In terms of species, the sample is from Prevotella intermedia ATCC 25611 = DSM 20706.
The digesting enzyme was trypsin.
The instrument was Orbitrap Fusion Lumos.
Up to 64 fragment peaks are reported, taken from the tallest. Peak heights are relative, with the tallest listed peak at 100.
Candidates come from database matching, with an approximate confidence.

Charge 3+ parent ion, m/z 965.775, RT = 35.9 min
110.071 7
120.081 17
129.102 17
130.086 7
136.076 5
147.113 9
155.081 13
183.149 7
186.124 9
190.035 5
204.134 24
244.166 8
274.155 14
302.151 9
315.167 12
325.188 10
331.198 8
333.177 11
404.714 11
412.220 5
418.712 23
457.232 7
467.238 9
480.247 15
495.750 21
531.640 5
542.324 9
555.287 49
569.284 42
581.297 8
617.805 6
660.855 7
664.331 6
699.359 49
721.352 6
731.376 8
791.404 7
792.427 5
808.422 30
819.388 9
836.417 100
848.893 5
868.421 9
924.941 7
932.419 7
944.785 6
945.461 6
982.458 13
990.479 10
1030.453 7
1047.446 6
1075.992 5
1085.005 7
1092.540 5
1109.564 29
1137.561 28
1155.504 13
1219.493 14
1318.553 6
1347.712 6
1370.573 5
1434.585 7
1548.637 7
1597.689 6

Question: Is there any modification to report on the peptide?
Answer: Yes (oxidation on M20).

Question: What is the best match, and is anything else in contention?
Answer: RYHLEHPGFPLNSQGDDFGM[+15.9949]TFEGK
ID confidence: very strong, 99%

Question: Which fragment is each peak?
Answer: b6 at 836.417, b5 at 699.359, b9^2+ at 569.284, a6 at 808.422, a9 at 1109.564, b9 at 1137.561, y2 at 204.134, b6^2+ at 418.712, b8^2+ at 495.750, immonium F at 120.081, y1-18 at 129.102, y4 at 480.247, y11 at 1219.493, b17^2+ at 982.458, internal PG at 155.081, y11-64 at 1155.504, y3-18 at 315.167, y3 at 333.177, internal PLN at 325.188, b7^2+ at 467.238, internal PGF at 302.151, y2-18 at 186.124, b6-17 at 819.388, y1 at 147.113, y8-64 at 868.421, y5 at 581.297, b12^2+ at 731.376, y13 at 1434.585, y8 at 932.419, b3 at 457.232, y1-17 at 130.086, y19^2+ at 1030.453, y14 at 1548.637, b16^2+ at 924.941, immonium H at 110.071, y7-64 at 721.352, y6-64 at 664.331, y9 at 1047.446, b10^2+ at 617.805, b19-17^2+ at 1075.992, immonium Y at 136.076, internal PLNS at 412.220

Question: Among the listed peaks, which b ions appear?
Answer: b3, b5, b6, b7, b8, b9, b10, b12, b16 and b17.

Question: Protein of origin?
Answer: OmpA-like domain-containing protein (CUC04_03535, A0A2G9IFM1), residues 391 to 415 (other genes whose proteins hold it: 12).

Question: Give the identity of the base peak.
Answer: m/z 836.417 corresponds to b6, i.e. the first 6 residues (RYHLEH), charge 1+.